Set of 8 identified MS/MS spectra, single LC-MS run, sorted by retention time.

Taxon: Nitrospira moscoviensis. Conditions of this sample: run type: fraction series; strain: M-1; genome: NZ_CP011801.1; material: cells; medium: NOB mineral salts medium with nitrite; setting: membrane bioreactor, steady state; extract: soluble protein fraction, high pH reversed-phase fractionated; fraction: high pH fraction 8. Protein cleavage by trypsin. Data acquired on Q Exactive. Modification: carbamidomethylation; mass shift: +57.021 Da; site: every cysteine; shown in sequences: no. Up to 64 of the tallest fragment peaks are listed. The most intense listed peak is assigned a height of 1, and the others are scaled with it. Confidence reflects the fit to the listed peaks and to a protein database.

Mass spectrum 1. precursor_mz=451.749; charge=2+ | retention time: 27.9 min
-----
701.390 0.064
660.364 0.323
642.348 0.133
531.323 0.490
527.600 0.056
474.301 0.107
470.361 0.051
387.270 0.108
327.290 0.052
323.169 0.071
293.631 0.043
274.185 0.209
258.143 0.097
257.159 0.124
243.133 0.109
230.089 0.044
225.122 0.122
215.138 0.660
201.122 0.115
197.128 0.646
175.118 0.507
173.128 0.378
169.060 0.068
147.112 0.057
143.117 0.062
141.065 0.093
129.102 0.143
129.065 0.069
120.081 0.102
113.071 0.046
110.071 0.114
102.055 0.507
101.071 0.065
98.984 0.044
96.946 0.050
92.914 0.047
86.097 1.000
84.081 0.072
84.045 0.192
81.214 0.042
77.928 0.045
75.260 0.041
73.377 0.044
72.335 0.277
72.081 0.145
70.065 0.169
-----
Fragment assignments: [(72.081, "Imm-V"), (84.045, "Imm-E-H2O"), (86.097, "Imm-L/I"), (102.055, "a1"), (173.128, "SL-CO internal"), (175.118, "y1"), (201.122, "SL internal"), (215.138, "a2"), (225.122, "b2-H2O"), (243.133, "b2"), (257.159, "y2-NH3"), (258.143, "GSL internal"), (274.185, "y2"), (387.270, "y3"), (474.301, "y4"), (531.323, "y5"), (642.348, "y6-H2O"), (660.364, "y6")]
Plausible peptides:
  ELEGSLVR (99%)

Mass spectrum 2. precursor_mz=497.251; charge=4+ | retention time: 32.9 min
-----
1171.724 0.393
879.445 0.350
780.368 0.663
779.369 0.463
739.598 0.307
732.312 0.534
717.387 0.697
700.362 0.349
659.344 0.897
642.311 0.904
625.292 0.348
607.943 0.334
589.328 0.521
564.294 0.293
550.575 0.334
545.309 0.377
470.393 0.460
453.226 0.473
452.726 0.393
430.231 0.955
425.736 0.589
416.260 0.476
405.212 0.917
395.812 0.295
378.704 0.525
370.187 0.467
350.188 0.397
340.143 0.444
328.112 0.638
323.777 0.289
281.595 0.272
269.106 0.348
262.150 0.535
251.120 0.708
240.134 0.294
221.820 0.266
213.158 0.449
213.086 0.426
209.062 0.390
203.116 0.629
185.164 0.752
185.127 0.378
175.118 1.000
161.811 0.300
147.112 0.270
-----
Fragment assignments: [(147.112, "y1"), (185.127, "b2"), (430.231, "y4"), (453.226, "b4"), (625.292, "y6-NH3"), (642.311, "y6"), (879.445, "b8")]
Plausible peptides:
  IAMHLANQHQTVPDGPEK (90%)

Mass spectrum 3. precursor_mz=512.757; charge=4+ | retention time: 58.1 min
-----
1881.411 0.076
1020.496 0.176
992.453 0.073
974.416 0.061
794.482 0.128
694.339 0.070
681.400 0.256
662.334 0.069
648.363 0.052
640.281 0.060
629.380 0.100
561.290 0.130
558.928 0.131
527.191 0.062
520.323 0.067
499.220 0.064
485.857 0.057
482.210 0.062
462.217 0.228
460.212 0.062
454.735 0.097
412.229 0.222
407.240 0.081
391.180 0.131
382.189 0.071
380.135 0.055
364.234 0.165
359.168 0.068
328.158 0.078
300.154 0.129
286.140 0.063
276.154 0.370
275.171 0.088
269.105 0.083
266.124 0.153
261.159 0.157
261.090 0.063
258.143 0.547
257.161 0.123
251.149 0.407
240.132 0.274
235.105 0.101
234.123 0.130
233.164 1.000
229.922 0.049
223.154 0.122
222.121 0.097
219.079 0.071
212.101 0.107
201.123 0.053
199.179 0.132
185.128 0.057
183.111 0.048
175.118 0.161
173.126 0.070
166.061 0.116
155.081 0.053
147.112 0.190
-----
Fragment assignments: [(147.112, "y1"), (233.164, "a2"), (258.143, "y2-H2O"), (261.159, "b2"), (276.154, "y2"), (286.140, "VAD internal"), (359.168, "PNF internal"), (364.234, "ILH internal"), (382.189, "LHM internal"), (391.180, "y3"), (462.217, "y4"), (527.191, "HMEE internal"), (558.928, "y14^3"), (561.290, "y5"), (662.334, "y6"), (1020.496, "y9")]
Plausible peptides:
  FILHMEEKPNFTVADEK (99%)

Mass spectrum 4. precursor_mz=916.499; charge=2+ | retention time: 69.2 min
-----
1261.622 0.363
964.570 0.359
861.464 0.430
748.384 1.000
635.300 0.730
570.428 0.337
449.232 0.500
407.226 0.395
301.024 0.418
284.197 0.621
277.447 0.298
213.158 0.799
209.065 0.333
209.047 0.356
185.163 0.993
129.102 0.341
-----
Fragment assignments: [(129.102, "y1-H2O"), (185.163, "a2"), (213.158, "b2"), (284.197, "b3"), (449.232, "y5"), (635.300, "y7"), (748.384, "y8"), (861.464, "y9")]
Plausible peptides:
  LVAATDSTVLILGESGTGK (90%)

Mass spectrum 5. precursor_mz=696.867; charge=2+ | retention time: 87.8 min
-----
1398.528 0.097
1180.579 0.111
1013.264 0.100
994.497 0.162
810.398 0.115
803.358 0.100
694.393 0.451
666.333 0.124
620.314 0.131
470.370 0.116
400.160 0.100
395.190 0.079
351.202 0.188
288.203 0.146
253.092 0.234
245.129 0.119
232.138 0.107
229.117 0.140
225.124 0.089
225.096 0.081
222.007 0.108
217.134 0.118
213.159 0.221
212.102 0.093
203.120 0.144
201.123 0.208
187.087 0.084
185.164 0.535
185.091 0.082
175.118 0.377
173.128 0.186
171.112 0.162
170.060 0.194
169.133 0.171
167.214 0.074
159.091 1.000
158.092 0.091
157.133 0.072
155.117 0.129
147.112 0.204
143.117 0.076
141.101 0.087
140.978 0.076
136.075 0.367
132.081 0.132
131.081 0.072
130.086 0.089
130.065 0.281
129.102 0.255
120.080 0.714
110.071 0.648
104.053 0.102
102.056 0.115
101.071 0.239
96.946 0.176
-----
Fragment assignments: [(101.071, "Imm-Q"), (120.080, "Imm-F"), (129.102, "y1-H2O"), (130.086, "y1-NH3"), (147.112, "y1"), (159.091, "Imm-W"), (185.164, "a2"), (213.159, "b2"), (351.202, "y3"), (694.393, "y6"), (994.497, "y9"), (1180.579, "y10")]
Plausible peptides:
  VLWGQDPFVGFK (90%)

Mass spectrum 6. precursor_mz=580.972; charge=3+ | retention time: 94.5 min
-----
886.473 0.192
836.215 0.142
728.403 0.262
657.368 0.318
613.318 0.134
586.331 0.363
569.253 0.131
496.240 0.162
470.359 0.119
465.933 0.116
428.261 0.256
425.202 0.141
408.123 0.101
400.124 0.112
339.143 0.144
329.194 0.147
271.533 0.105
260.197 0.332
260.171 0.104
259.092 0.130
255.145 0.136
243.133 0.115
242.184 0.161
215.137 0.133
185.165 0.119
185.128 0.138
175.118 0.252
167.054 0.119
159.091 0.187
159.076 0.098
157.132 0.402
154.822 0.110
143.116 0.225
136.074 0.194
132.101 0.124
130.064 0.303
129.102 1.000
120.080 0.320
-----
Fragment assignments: [(175.118, "y1"), (255.145, "y2-NH3"), (259.092, "b2"), (329.194, "y3"), (425.202, "b4-H2O"), (428.261, "y4"), (496.240, "b5-H2O"), (586.331, "y6"), (613.318, "b6"), (657.368, "y7"), (728.403, "y8"), (886.473, "y10")]
Plausible peptides:
  EEALAVLESAAASAVGPR (99%)

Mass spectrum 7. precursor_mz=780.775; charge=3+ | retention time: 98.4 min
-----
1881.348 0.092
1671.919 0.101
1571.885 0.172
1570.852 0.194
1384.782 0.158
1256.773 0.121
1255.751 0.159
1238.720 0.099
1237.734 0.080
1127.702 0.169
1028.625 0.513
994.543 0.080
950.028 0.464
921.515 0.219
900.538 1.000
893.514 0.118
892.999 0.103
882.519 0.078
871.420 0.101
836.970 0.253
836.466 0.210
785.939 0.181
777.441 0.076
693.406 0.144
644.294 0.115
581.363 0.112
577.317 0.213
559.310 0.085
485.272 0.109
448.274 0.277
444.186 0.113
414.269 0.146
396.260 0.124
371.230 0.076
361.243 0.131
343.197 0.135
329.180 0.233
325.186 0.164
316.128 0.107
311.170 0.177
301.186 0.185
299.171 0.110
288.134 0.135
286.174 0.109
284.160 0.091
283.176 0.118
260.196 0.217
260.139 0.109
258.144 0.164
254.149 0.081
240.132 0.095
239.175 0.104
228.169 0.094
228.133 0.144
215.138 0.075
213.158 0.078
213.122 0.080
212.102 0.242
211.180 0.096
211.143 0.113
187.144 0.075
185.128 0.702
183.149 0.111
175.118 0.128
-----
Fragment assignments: [(183.149, "PL-CO internal"), (185.128, "b2"), (187.144, "LT-CO internal"), (211.143, "PL internal"), (215.138, "LT internal"), (228.133, "QV internal"), (228.169, "VK internal"), (240.132, "TGV-H2O internal"), (258.144, "TGV internal"), (260.139, "TW-CO internal"), (260.196, "y2"), (286.174, "b3"), (288.134, "TW internal"), (316.128, "WE internal"), (325.186, "b4-H2O"), (329.180, "ATGV internal"), (343.197, "b4"), (361.243, "y3"), (444.186, "WEQ internal"), (448.274, "y4"), (485.272, "EQVK internal"), (559.310, "y5-H2O"), (577.317, "y5"), (777.441, "y13-NH3^2"), (785.939, "y13^2"), (836.466, "y14^2"), (836.970, "y14^2+i"), (892.999, "y15^2"), (900.538, "y8"), (921.515, "y16^2"), (950.028, "y17^2"), (1028.625, "y9"), (1127.702, "y10"), (1237.734, "y11-H2O"), (1238.720, "y11-NH3"), (1255.751, "y11"), (1384.782, "y12"), (1671.919, "y14")]
Plausible peptides:
  LATGVGGLTWEQVKPLIESTLK (99%)

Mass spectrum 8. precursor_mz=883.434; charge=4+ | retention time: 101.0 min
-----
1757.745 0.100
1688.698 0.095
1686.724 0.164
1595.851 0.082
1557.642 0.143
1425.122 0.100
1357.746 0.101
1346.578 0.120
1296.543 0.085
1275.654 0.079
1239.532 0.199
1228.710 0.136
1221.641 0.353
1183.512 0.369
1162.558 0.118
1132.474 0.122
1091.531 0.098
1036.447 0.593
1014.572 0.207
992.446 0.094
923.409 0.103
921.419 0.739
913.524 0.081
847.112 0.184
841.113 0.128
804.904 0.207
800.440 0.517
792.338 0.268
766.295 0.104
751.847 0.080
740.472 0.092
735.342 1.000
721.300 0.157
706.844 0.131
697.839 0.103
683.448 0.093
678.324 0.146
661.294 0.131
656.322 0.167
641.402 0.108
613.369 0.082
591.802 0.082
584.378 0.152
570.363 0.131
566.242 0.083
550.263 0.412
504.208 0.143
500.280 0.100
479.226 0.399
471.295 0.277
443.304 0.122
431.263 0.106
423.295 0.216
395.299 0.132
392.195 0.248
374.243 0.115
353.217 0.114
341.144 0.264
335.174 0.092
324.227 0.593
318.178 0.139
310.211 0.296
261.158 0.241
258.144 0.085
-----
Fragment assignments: [(258.144, "GLS internal"), (261.158, "LF internal"), (310.211, "b3"), (318.178, "FLG internal"), (324.227, "PIL internal"), (335.174, "y3"), (341.144, "PNE internal"), (374.243, "ILF internal"), (392.195, "y4"), (395.299, "a4"), (423.295, "b4"), (431.263, "LFLG internal"), (471.295, "PILF internal"), (479.226, "y5"), (504.208, "PNEY internal"), (550.263, "y6"), (570.363, "b5"), (584.378, "PILFL internal"), (641.402, "PILFLG internal"), (661.294, "y7-NH3"), (678.324, "y7"), (683.448, "b6"), (721.300, "PEHGYH internal"), (735.342, "y8"), (740.472, "b7"), (921.419, "y9"), (1036.447, "y10"), (1183.512, "y11"), (1239.532, "y22^2"), (1346.578, "y12"), (1686.724, "y15"), (1757.745, "y16")]
Plausible peptides:
  VPILFLGLSLPEHGYHAPNEYFDWGQASGGMK (99%)